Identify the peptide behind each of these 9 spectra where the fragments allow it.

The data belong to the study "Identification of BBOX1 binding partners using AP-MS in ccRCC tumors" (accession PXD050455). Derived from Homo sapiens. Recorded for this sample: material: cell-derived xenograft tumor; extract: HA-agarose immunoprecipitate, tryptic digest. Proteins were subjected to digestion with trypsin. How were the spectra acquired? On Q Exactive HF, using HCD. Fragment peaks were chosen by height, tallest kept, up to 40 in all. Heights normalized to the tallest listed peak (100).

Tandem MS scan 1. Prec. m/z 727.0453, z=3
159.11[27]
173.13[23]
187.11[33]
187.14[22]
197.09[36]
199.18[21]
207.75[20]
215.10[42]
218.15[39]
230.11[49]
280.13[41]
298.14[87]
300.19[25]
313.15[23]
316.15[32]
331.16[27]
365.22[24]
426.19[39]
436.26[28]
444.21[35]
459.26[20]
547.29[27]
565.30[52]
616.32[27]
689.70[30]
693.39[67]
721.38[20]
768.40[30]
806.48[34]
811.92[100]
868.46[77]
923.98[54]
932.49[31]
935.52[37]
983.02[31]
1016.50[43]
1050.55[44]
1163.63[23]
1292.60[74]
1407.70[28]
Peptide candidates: no reliable match

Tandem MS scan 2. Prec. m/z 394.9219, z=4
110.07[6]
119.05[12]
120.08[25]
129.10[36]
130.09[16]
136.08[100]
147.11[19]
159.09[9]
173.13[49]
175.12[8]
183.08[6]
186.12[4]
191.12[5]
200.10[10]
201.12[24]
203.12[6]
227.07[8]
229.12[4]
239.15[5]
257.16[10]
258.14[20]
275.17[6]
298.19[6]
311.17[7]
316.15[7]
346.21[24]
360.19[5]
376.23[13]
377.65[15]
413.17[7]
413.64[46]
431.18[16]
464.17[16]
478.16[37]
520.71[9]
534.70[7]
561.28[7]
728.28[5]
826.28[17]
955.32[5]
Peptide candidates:
#1 SIDDLEDELYAQK with a calcium ion in place of two protons (+37.947 Da) (unlocalised) | 0.90
Peak labels: 147.11 (y1); 275.17 (y2); 346.21 (y3); 201.12 (b2); 316.15 (b3); 431.18 (b4); 826.28 (b7); 955.32 (b8); 129.10 (y1-H2O); 130.09 (y1-NH3); 257.16 (y2-H2O); 258.14 (y2-NH3); 413.17 (b4-H2O); 173.13 (a2); 200.10 (int AQ); 229.12 (int ID); 136.08 (immonium Y)

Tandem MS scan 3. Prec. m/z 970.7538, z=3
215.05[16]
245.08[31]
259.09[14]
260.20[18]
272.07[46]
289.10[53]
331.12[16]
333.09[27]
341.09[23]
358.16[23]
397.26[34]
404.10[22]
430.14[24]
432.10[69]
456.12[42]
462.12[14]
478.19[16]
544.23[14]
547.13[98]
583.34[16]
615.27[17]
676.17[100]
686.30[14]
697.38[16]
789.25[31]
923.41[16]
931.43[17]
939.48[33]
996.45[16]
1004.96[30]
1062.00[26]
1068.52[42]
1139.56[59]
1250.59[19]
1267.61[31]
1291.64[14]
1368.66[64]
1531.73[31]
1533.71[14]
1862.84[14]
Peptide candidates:
#1 C(+39.99)AGC(+57.02)DELIFSNEYTQAENQNWHLK | 0.75
Peak labels: 260.20 (y2); 397.26 (y3); 583.34 (y4); 697.38 (y5); 939.48 (y7); 1068.52 (y8); 1139.56 (y9); 1267.61 (y10); 1368.66 (y11); 1531.73 (y12); 931.43 (y15^2+); 1004.96 (y16^2+); 215.05 (b2); 272.07 (b3); 432.10 (b4); 547.13 (b5); 676.17 (b6); 789.25 (b7); 1250.59 (y10-NH3); 996.45 (y16-NH3^2+); 404.10 (a4); 245.08 (int DE); 289.10 (int AGC(+57.02)); 331.12 (int SNE); 333.09 (int GC(+57.02)D); 358.16 (int DEL); 478.19 (int FSNE)

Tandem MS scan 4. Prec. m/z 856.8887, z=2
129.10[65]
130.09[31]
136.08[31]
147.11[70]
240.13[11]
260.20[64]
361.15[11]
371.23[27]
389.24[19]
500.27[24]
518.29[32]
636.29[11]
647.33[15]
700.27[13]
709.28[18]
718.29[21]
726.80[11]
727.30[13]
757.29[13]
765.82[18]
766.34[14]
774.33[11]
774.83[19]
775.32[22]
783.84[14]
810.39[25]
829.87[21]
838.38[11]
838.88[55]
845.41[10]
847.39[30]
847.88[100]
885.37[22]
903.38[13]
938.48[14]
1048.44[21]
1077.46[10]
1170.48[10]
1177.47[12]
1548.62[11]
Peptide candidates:
#1 YSQKEDKYEEEIK and an aluminium ion in place of three protons (+23.958 Da), position not fixed by the fragments | 0.90
Peak labels: 147.11 (y1); 260.20 (y2); 389.24 (y3); 518.29 (y4); 647.33 (y5); 810.39 (y6); 938.48 (y7); 1077.46 (y8); 636.29 (b5); 903.38 (b7); 727.30 (b11^2+); 783.84 (b12^2+); 129.10 (y1-H2O); 130.09 (y1-NH3); 371.23 (y3-H2O); 500.27 (y4-H2O); 766.34 (y12-H2O^2+); 361.15 (b3-H2O); 885.37 (b7-H2O); 1048.44 (b8-H2O); 1177.47 (b9-H2O); 718.29 (b11-H2O^2+); 1548.62 (b12-H2O); 774.83 (b12-H2O^2+); 775.32 (b12-NH3^2+); 847.88 (precursor-H2O^2+); 136.08 (immonium Y)

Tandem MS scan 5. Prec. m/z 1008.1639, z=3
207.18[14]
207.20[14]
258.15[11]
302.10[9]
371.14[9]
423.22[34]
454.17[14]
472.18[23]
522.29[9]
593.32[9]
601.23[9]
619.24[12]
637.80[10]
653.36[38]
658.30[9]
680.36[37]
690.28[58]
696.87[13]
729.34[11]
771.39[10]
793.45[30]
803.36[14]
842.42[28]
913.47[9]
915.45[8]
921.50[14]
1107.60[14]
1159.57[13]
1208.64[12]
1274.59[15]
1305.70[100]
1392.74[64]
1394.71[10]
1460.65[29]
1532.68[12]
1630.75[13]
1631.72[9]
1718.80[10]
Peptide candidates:
#1 FN(-17.03)GSTEALDKLDADAVSPTVSQLSAVFEK | 0.70
Peak labels: 423.22 (y3); 522.29 (y4); 593.32 (y5); 680.36 (y6); 793.45 (y7); 921.50 (y8); 1107.60 (y10); 1208.64 (y11); 1305.70 (y12); 653.36 (y12^2+); 1392.74 (y13); 696.87 (y13^2+); 619.24 (b6); 690.28 (b7); 803.36 (b8); 1159.57 (b11); 1274.59 (b12); 637.80 (b12^2+); 1460.65 (b14); 1630.75 (b16); 258.15 (y2-H2O); 371.14 (b4-H2O); 472.18 (b5-H2O); 601.23 (b6-H2O)

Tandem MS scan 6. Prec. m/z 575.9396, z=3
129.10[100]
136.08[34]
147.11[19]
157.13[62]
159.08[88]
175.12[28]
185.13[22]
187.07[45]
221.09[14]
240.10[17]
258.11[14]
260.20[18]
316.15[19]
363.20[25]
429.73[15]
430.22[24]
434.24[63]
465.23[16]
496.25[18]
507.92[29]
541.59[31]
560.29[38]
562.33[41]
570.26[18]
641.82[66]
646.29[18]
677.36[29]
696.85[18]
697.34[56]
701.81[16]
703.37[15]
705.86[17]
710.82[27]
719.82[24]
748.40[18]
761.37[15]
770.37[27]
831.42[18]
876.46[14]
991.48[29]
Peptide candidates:
#1 N(+0.98)AEQYKDQADKASTR | 0.95
Modifications: deamidation on N1; Theoretical neutral mass: 1724.7966 Da; Explained intensity: 63%
Peak labels: 175.12 (y1); 363.20 (y3); 434.24 (y4); 562.33 (y5); 677.36 (y6); 748.40 (y7); 876.46 (y8); 991.48 (y9); 496.25 (y9^2+); 560.29 (y10^2+); 641.82 (y11^2+); 705.86 (y12^2+); 770.37 (y13^2+); 187.07 (b2); 429.73 (y8-H2O^2+); 430.22 (y8-NH3^2+); 696.85 (y12-H2O^2+); 697.34 (y12-NH3^2+); 761.37 (y13-H2O^2+); 159.08 (a2); 570.26 (precursor-NH3^3+); 240.10 (int EQ-H2O); 258.11 (int EQ); 136.08 (immonium Y)

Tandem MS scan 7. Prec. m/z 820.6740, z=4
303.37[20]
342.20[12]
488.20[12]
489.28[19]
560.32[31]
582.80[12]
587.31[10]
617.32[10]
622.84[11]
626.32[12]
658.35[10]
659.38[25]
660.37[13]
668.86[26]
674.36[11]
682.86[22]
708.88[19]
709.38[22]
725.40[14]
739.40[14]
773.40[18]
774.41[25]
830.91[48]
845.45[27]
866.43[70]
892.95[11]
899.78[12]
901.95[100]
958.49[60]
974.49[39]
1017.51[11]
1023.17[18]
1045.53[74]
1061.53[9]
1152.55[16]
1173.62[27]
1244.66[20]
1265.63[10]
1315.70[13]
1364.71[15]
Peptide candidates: not identified

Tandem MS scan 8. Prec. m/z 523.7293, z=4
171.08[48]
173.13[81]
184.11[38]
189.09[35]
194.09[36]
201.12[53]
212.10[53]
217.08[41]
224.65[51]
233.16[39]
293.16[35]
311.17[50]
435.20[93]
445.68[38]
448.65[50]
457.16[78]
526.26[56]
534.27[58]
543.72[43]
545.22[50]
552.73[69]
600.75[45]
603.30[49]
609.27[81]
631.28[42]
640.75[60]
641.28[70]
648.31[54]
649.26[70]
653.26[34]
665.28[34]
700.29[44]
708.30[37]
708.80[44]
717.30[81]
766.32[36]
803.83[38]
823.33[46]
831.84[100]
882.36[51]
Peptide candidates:
#1 QTVTGGDSEIVDGFNVC(+57.02)QK and a calcium ion in place of two protons (+37.947 Da), position not fixed by the fragments | 0.40
Peak labels: 435.20 (y3); 534.27 (y4); 648.31 (y5); 552.73 (y9^2+); 609.27 (y10^2+); 717.30 (y12^2+); 831.84 (y15^2+); 882.36 (y16^2+); 631.28 (y5-NH3); 543.72 (y9-H2O^2+); 708.30 (y12-H2O^2+); 823.33 (y15-NH3^2+); 212.10 (b2-H2O); 311.17 (b3-H2O); 526.26 (b6-H2O); 173.13 (int TV-CO); 189.09 (int SE-CO); 201.12 (int TV); 217.08 (int SE); 708.80 (y12-H2O^2+ M+1)

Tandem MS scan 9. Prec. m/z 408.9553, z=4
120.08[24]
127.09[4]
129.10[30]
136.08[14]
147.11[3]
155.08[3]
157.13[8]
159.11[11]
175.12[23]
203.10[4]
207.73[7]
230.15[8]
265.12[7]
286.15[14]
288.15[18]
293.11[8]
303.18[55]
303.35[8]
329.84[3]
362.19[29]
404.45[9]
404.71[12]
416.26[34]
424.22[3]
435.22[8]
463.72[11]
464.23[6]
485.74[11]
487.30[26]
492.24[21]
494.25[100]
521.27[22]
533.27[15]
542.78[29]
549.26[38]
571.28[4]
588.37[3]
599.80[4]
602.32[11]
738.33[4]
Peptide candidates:
#1 RMFGGPGT(-18.01)ASRPSSSR | 0.85
Modifications: dehydration on T8; Theoretical neutral mass: 1631.7951 Da; Explained intensity: 60%
Peak labels: 175.12 (y1); 533.27 (y5); 424.22 (y8^2+); 494.25 (y10^2+); 329.84 (y10^3+); 542.78 (y11^2+); 362.19 (y11^3+); 571.28 (y12^2+); 599.80 (y13^2+); 288.15 (b2); 435.22 (b3); 492.24 (b4); 549.26 (b5); 485.74 (y10-NH3^2+); 463.72 (b10-H2O^2+); 521.27 (a5); 404.45 (precursor-H2O^4+); 404.71 (precursor-NH3^4+); 127.09 (int GP-CO); 155.08 (int GP); 120.08 (immonium F)